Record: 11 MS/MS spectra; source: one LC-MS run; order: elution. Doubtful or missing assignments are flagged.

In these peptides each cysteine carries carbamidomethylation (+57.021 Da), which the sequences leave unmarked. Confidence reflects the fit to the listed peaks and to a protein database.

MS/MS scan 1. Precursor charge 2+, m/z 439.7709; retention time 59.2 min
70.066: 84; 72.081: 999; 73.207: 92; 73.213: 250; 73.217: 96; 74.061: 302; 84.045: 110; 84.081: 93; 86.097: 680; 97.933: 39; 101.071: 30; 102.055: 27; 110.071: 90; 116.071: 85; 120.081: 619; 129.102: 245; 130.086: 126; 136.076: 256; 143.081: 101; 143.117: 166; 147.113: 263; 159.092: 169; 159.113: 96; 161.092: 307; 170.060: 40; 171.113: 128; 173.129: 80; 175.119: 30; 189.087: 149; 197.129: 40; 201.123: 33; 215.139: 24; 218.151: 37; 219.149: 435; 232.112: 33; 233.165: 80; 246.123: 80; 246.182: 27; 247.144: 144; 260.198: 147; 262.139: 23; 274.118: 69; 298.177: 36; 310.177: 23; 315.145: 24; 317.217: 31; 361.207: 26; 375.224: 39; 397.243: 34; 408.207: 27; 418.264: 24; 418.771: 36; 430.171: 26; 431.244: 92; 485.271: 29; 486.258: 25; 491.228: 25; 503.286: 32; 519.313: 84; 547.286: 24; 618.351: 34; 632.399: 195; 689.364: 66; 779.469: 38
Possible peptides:
* VFITTVAK (prob. 0.99)
Assigned peaks:
| m/z | ion |
|---|---|
| 72.08 | Imm-V |
| 74.06 | Imm-T |
| 84.08 | Imm-K-NH3 |
| 86.10 | Imm-L/I |
| 120.08 | Imm-F |
| 129.10 | y(1)-H2O+ |
| 130.09 | y(1)-NH3+ |
| 143.12 | int(VA-CO) |
| 147.11 | y(1)+ |
| 171.11 | int(VA) |
| 197.13 | int(IT-H2O) |
| 201.12 | y(2)-NH3+ |
| 215.14 | int(IT) |
| 218.15 | y(2)+ |
| 219.15 | a(2)+ |
| 247.14 | b(2)+ |
| 317.22 | y(3)+ |
| 418.26 | y(4)+ |
| 519.31 | y(5)+ |
| 632.40 | y(6)+ |
| 779.47 | y(7)+ |

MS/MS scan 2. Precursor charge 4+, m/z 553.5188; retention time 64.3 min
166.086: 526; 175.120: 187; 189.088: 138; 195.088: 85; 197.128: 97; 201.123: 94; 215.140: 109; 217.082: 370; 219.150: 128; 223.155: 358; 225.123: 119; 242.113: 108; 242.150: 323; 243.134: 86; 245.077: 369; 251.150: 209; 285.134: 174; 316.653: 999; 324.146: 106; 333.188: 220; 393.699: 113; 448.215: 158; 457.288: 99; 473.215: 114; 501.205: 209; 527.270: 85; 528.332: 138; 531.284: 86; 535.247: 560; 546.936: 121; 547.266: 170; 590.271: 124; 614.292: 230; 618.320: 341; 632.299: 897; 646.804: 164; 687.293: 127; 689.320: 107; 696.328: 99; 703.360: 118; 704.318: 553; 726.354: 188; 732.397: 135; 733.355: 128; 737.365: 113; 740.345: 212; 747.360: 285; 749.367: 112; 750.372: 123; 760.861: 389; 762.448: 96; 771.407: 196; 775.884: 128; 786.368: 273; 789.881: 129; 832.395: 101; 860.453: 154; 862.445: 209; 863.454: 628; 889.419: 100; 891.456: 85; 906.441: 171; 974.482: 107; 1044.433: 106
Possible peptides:
* SEFHIEADDLKGHVPSDSAR at M+1 (prob. 0.99)
Assigned peaks:
| m/z | ion |
|---|---|
| 175.12 | y(1)+ |
| 189.09 | a(2)+ |
| 217.08 | b(2)+ |
| 316.65 | y(6)++ |
| 333.19 | y(3)+ |
| 448.22 | y(4)+ |
| 473.22 | a(4)+ |
| 501.21 | b(4)+ |
| 535.25 | y(5)+ |
| 614.29 | b(5)+ |
| 632.30 | y(6)+ |
| 740.35 | b(13)++ |
| 789.88 | b(14)++ |
| 1044.43 | b(9)+ |

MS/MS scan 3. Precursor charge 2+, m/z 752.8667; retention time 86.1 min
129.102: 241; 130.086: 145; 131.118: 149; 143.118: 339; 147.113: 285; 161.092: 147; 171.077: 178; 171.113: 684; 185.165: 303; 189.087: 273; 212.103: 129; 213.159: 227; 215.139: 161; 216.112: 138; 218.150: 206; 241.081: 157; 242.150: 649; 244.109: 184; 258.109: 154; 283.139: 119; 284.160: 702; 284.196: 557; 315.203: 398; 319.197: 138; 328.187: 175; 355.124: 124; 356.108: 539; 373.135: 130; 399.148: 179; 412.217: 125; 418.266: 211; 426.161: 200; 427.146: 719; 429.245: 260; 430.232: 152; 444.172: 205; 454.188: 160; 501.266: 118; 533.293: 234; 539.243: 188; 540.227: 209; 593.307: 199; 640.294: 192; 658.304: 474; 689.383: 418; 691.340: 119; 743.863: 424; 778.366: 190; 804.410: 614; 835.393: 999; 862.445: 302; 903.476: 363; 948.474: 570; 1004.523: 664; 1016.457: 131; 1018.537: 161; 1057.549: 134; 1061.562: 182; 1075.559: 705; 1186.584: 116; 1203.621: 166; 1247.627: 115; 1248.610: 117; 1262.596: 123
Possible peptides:
* QEDALLGSFDNPAK (prob. 0.75)
Assigned peaks:
| m/z | ion |
|---|---|
| 129.10 | y(1)-H2O+ |
| 130.09 | y(1)-NH3+ |
| 147.11 | y(1)+ |
| 218.15 | y(2)+ |
| 241.08 | b(2)-NH3+ |
| 258.11 | b(2)+ |
| 283.14 | int(NPA) |
| 284.20 | int(LLG) |
| 315.20 | y(3)+ |
| 355.12 | b(3)-H2O+ |
| 356.11 | b(3)-NH3+ |
| 373.14 | b(3)+ |
| 412.22 | y(4)-NH3+ |
| 426.16 | b(4)-H2O+ |
| 427.15 | b(4)-NH3+ |
| 429.25 | y(4)+ |
| 444.17 | b(4)+ |
| 539.24 | b(5)-H2O+ |
| 540.23 | b(5)-NH3+ |
| 691.34 | y(6)+ |
| 743.86 | precursor-H2O++ |
| 778.37 | y(7)+ |
| 835.39 | y(8)+ |
| 948.47 | y(9)+ |
| 1061.56 | y(10)+ |
| 1247.63 | y(12)+ |

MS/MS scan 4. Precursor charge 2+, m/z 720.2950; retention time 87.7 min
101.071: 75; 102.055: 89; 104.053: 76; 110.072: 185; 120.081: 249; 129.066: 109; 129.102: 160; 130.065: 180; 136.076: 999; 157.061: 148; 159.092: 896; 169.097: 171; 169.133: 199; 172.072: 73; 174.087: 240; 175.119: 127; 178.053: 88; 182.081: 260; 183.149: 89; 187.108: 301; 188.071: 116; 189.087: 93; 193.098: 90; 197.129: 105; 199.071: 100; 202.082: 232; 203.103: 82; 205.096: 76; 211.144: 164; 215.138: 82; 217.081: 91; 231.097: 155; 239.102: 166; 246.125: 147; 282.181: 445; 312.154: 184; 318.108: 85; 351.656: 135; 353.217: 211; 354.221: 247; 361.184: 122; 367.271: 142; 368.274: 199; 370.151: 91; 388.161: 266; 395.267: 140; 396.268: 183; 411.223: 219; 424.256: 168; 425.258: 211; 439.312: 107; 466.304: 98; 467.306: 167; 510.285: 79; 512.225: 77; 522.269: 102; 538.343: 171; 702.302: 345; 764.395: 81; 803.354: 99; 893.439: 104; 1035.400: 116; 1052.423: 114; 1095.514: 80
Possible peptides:
* NSWSTHWGMNGY (prob. 0.50)
Assigned peaks:
| m/z | ion |
|---|---|
| 104.05 | Imm-M |
| 110.07 | Imm-H |
| 136.08 | Imm-Y |
| 159.09 | Imm-W |
| 174.09 | a(2)+ |
| 182.08 | y(1)+ |
| 202.08 | b(2)+ |
| 239.10 | y(2)+ |
| 370.15 | b(3)-H2O+ |
| 388.16 | b(3)+ |
| 512.23 | int(WSTH) |
| 1035.40 | y(9)-NH3+ |
| 1052.42 | y(9)+ |

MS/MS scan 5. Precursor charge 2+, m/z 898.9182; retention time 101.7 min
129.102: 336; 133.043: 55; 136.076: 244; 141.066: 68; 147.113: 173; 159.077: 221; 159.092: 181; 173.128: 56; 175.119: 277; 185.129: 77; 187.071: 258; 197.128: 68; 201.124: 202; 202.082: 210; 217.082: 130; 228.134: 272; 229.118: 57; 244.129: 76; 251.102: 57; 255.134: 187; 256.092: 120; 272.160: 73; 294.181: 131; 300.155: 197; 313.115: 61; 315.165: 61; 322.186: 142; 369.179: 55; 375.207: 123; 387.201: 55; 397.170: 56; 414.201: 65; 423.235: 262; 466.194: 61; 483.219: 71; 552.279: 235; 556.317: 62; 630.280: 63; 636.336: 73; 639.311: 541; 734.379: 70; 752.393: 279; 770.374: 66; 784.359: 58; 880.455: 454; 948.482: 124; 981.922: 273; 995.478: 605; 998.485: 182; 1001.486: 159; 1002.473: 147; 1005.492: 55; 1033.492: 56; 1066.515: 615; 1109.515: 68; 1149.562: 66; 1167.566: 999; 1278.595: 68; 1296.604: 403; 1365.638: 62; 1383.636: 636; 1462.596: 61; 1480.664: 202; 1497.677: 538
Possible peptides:
* N[+0.9840]AINSETADQLSETFR (prob. 0.95)
Assigned peaks:
| m/z | ion |
|---|---|
| 159.08 | a(2)+ |
| 173.13 | int(LS-CO) |
| 175.12 | y(1)+ |
| 185.13 | int(AI) |
| 187.07 | b(2)+ |
| 201.12 | int(LS) |
| 202.08 | int(NS) |
| 217.08 | int(SE) |
| 228.13 | int(IN) |
| 272.16 | a(3)+ |
| 300.16 | b(3)+ |
| 315.17 | int(INS) |
| 322.19 | y(2)+ |
| 397.17 | b(4)-NH3+ |
| 414.20 | b(4)+ |
| 423.24 | y(3)+ |
| 483.22 | b(5)-H2O+ |
| 552.28 | y(4)+ |
| 630.28 | b(6)+ |
| 639.31 | y(5)+ |
| 734.38 | y(6)-H2O+ |
| 752.39 | y(6)+ |
| 880.46 | y(7)+ |
| 995.48 | y(8)+ |
| 1066.52 | y(9)+ |
| 1149.56 | y(10)-H2O+ |
| 1167.57 | y(10)+ |
| 1278.60 | y(11)-H2O+ |
| 1296.60 | y(11)+ |
| 1365.64 | y(12)-H2O+ |
| 1383.64 | y(12)+ |
| 1480.66 | y(13)-NH3+ |
| 1497.68 | y(13)+ |

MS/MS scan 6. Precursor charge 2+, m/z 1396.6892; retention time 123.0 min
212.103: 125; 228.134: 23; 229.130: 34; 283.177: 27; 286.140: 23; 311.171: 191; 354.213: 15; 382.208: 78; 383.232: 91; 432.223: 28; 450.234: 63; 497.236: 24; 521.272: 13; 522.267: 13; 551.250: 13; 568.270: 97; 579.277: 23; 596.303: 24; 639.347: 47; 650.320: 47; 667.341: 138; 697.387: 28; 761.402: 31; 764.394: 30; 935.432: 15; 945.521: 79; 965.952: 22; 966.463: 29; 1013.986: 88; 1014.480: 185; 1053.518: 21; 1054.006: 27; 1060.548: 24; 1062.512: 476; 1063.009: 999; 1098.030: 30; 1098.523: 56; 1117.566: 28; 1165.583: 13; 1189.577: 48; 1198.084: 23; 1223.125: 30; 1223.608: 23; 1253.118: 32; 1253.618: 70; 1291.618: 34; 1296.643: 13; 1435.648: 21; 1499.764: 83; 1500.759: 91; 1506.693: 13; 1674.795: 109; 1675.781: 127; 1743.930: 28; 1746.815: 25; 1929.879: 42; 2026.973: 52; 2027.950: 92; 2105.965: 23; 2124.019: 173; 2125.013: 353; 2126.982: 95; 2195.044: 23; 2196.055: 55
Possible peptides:
* GEVPNVAPPPSAPAAMDEDAIMNEVLR at M+2 (prob. 0.90)
Assigned peaks:
| m/z | ion |
|---|---|
| 286.14 | b(3)+ |
| 311.17 | int(VPN) |
| 382.21 | int(PNVA) |
| 450.23 | int(PPPSA) |
| 497.24 | b(5)+ |
| 521.27 | int(PPSAPA) |
| 579.28 | b(6)-NH3+ |
| 596.30 | b(6)+ |
| 639.35 | a(7)+ |
| 650.32 | b(7)-NH3+ |
| 667.34 | b(7)+ |
| 761.40 | y(6)+ |
| 764.39 | b(8)+ |
| 945.52 | y(8)+ |
| 1013.99 | y(19)++ |
| 1014.48 | y(19)++ 13C |
| 1053.52 | y(20)-H2O++ |
| 1054.01 | y(20)-NH3++ |
| 1060.55 | y(9)+ |
| 1062.51 | y(20)++ |
| 1063.01 | y(20)++ 13C |
| 1098.03 | y(21)++ |
| 1098.52 | y(21)++ 13C |
| 1189.58 | y(10)+ |
| 1253.12 | y(24)++ |
| 1253.62 | y(24)++ 13C |
| 1435.65 | y(12)+ |
| 1506.69 | y(13)+ |
| 1674.80 | y(15)+ |
| 2026.97 | y(19)+ |
| 2124.02 | y(20)+ |
| 2125.01 | y(20)+ 13C |
| 2195.04 | y(21)+ |
| 2196.06 | y(21)+ 13C |

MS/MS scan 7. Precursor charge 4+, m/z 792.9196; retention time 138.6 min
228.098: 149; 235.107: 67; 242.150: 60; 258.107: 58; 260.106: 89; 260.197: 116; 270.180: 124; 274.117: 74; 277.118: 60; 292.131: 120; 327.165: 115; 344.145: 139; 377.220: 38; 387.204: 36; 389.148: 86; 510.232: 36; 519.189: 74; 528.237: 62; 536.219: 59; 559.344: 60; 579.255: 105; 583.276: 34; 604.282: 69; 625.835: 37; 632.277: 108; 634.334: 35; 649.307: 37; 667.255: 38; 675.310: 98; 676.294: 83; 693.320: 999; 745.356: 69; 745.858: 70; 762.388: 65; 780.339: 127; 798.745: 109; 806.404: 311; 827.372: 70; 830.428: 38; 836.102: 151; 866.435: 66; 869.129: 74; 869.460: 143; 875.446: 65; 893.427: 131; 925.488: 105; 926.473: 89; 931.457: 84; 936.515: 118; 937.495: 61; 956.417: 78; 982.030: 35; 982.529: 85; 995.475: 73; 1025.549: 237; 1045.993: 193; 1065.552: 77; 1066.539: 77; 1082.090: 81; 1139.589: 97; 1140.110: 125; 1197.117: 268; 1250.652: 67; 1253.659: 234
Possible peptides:
* ASSFGLVLDDISLTHLTFGKEFTEAVELK at M+1 (prob. 0.90)
Assigned peaks:
| m/z | ion |
|---|---|
| 228.10 | b(3)-H2O+ |
| 260.20 | y(2)+ |
| 270.18 | int(GLV) |
| 274.12 | int(SFG-H2O) |
| 292.13 | int(SFG) |
| 344.15 | int(LDD) |
| 559.34 | y(5)+ |
| 625.84 | y(11)++ |
| 836.10 | y(22)+++ |
| 869.13 | y(23)+++ |
| 869.46 | y(23)+++ 13C |
| 925.49 | y(16)++ |
| 936.52 | y(8)+ |
| 982.03 | y(17)++ |
| 982.53 | y(17)++ 13C |
| 1025.55 | y(18)++ |
| 1065.55 | y(9)+ |
| 1082.09 | y(19)++ |
| 1139.59 | y(20)++ |
| 1197.12 | y(21)++ |
| 1250.65 | y(11)+ |
| 1253.66 | y(22)++ |

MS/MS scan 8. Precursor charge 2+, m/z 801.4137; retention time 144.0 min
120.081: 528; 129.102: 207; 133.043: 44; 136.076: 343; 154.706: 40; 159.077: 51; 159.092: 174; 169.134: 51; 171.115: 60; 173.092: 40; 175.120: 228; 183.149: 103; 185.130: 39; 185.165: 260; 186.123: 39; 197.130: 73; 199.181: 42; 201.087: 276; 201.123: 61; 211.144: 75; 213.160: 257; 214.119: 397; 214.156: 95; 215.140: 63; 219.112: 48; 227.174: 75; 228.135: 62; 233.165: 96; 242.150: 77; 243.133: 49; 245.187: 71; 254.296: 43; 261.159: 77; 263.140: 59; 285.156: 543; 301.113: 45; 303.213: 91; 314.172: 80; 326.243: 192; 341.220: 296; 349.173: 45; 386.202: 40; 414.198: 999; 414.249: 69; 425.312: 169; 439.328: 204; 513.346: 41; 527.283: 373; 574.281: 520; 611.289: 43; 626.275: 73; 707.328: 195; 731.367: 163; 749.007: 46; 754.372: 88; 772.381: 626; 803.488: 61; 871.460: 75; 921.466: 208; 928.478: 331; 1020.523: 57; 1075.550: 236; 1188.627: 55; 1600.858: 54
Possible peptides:
* [+43.0058]-GLAELFGVPTPQSDK (prob. 0.70)
* [+43.0058]-GIAELFGVPTPQSDK (prob. 0.20)
Assigned peaks (first sequence):
| m/z | ion |
|---|---|
| 120.08 | Imm-F |
| 129.10 | y(1)-H2O+ |
| 169.13 | int(VP-CO) |
| 173.09 | int(AE-CO) |
| 185.13 | int(LA) |
| 186.12 | a(2)+ |
| 197.13 | int(VP) |
| 201.09 | int(AE) |
| 214.12 | b(2)+ |
| 215.14 | int(EL-CO) |
| 233.17 | int(LF-CO) |
| 243.13 | int(EL) |
| 261.16 | int(LF) |
| 285.16 | b(3)+ |
| 314.17 | int(LAE) |
| 349.17 | y(3)+ |
| 386.20 | a(4)+ |
| 414.20 | b(4)+ |
| 527.28 | b(5)+ |
| 574.28 | y(5)+ |
| 626.28 | int(PTPQSD) |
| 731.37 | b(7)+ |
| 754.37 | y(7)-H2O+ |
| 772.38 | y(7)+ |
| 871.46 | y(8)+ |
| 928.48 | y(9)+ |
| 1075.55 | y(10)+ |
| 1188.63 | y(11)+ |

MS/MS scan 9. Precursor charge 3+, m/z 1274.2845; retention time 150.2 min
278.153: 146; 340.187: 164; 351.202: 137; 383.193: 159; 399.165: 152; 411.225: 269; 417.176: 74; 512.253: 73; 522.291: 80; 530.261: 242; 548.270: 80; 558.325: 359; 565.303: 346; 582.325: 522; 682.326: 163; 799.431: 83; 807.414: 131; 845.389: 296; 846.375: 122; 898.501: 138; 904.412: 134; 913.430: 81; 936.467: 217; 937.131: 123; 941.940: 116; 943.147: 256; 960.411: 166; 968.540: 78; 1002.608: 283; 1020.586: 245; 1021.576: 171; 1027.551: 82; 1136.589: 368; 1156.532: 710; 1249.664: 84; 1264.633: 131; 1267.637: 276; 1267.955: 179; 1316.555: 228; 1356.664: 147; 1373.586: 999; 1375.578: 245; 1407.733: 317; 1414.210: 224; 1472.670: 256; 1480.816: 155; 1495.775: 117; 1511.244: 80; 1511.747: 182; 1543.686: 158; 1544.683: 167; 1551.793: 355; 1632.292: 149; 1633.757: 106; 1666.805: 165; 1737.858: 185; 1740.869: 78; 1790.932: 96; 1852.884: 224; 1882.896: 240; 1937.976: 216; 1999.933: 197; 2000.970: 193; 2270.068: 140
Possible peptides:
* DKQPIPGSPFSILVEAEEPIEAVGCPVDYCFDIK at M+1 (prob. 0.90)
Assigned peaks:
| m/z | ion |
|---|---|
| 340.19 | b(6)++ |
| 411.23 | int(PIEA) |
| 522.29 | y(4)+ |
| 558.33 | int(PFSIL) |
| 565.30 | b(5)-NH3+ |
| 582.33 | b(5)+ |
| 682.33 | y(5)+ |
| 845.39 | y(6)+ |
| 941.94 | y(16)++ |
| 960.41 | y(7)+ |
| 1136.59 | b(11)-H2O+ |
| 1156.53 | y(9)+ |
| 1249.66 | b(12)-H2O+ |
| 1267.96 | precursor-H2O+++ |
| 1316.56 | y(10)+ |
| 1373.59 | y(11)+ |
| 1472.67 | y(12)+ |
| 1543.69 | y(13)+ |
| 1544.68 | y(13)+ 13C |
| 1790.93 | b(17)-H2O+ |
| 1852.88 | y(33)++ |
| 1882.90 | y(16)+ |
| 1937.98 | b(18)+ |

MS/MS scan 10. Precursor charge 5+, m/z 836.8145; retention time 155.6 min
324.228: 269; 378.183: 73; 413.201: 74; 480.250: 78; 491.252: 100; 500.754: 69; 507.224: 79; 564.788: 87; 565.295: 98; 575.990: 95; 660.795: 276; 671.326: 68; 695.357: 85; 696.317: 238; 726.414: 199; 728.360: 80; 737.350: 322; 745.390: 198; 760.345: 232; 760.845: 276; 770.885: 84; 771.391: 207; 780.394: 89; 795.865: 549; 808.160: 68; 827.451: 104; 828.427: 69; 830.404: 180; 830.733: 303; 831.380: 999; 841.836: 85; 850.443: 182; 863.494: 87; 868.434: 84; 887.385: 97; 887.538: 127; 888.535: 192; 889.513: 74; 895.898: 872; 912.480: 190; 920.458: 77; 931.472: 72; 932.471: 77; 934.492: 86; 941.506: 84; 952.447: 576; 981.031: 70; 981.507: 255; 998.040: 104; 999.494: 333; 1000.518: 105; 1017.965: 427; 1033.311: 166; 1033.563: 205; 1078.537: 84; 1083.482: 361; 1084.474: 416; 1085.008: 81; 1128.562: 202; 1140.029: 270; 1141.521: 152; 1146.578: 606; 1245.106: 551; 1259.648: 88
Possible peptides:
* KAVVDNVADSFLETSLPLLMMIEAAQAGNEREVEECAK at M+2 (prob. 0.99)
Assigned peaks:
| m/z | ion |
|---|---|
| 324.23 | int(LPL) |
| 378.18 | y(3)+ |
| 491.25 | b(10)-H2O++ |
| 507.22 | y(4)+ |
| 564.79 | b(11)-H2O++ |
| 565.30 | b(11)-H2O++ 13C |
| 660.80 | y(11)++ |
| 696.32 | y(12)++ |
| 726.41 | b(7)+ |
| 745.39 | b(14)++ |
| 760.35 | y(13)++ |
| 760.85 | y(13)++ 13C |
| 780.39 | b(15)-NH3++ |
| 795.87 | y(14)++ |
| 830.40 | y(22)+++ |
| 830.73 | y(22)+++ 13C |
| 831.38 | y(15)++ |
| 887.39 | y(16)-NH3++ |
| 895.90 | y(16)++ |
| 912.48 | b(9)+ |
| 941.51 | b(18)-H2O++ |
| 952.45 | y(17)++ |
| 981.51 | b(10)-H2O+ |
| 998.04 | b(19)-H2O++ |
| 1017.97 | y(18)++ |
| 1083.48 | y(19)++ |
| 1128.56 | b(11)-H2O+ |
| 1140.03 | y(20)++ |
| 1146.58 | b(11)+ |
| 1245.11 | y(22)++ |
| 1259.65 | b(12)+ |

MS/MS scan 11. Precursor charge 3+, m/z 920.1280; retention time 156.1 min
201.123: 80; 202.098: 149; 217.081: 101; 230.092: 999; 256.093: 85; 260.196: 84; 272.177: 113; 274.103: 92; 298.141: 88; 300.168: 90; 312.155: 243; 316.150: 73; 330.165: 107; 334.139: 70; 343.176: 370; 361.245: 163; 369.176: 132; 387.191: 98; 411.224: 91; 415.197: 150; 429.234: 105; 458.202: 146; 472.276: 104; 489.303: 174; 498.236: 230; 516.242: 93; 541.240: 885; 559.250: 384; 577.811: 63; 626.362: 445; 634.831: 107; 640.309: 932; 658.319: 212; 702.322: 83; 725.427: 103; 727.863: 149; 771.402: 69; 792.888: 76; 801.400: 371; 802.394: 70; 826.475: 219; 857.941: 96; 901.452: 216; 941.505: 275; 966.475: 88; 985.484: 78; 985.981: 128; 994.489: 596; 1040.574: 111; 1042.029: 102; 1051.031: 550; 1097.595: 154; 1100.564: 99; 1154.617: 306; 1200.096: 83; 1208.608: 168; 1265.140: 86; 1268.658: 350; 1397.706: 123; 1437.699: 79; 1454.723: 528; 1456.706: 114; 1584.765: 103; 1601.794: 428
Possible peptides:
* [+43.0058]-WIDTVLGESIFGENGGVDTVHQTLK (prob. 0.90)
Assigned peaks:
| m/z | ion |
|---|---|
| 201.12 | int(TV) |
| 202.10 | a(1)+ |
| 217.08 | int(DT) |
| 230.09 | b(1)+ |
| 256.09 | int(GES-H2O) |
| 260.20 | y(2)+ |
| 274.10 | int(GES) |
| 298.14 | int(DTV-H2O) |
| 312.16 | int(IDT-H2O) |
| 316.15 | int(DTV) |
| 330.17 | int(IDT) |
| 334.14 | int(FGE) |
| 343.18 | b(2)+ |
| 361.25 | y(3)+ |
| 429.23 | int(IDTV) |
| 458.20 | b(3)+ |
| 472.28 | y(4)-NH3+ |
| 489.30 | y(4)+ |
| 541.24 | b(4)-H2O+ |
| 559.25 | b(4)+ |
| 577.81 | y(11)++ |
| 626.36 | y(5)+ |
| 634.83 | y(12)++ |
| 640.31 | b(5)-H2O+ |
| 658.32 | b(5)+ |
| 725.43 | y(6)+ |
| 727.86 | y(14)++ |
| 771.40 | b(6)+ |
| 792.89 | y(15)-NH3++ |
| 801.40 | y(15)++ |
| 826.48 | y(7)+ |
| 857.94 | y(16)++ |
| 901.45 | y(17)++ |
| 941.51 | y(8)+ |
| 985.48 | y(19)-H2O++ |
| 985.98 | y(19)-NH3++ |
| 994.49 | y(19)++ |
| 1040.57 | y(9)+ |
| 1042.03 | y(20)-H2O++ |
| 1051.03 | y(20)++ |
| 1097.60 | y(10)+ |
| 1100.56 | y(21)++ |
| 1154.62 | y(11)+ |
| 1200.10 | y(23)-NH3++ |
| 1208.61 | y(23)++ |
| 1265.14 | y(24)++ |
| 1268.66 | y(12)+ |
| 1397.71 | y(13)+ |
| 1437.70 | y(14)-NH3+ |
| 1454.72 | y(14)+ |
| 1584.77 | y(15)-NH3+ |
| 1601.79 | y(15)+ |

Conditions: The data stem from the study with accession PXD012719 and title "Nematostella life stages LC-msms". The biological material was derived from Nematostella vectensis. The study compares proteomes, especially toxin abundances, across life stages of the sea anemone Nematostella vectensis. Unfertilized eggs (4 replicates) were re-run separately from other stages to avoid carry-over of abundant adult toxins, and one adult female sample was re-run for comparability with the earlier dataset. Digest: trypsin. Run on Q Exactive, fragmented with HCD.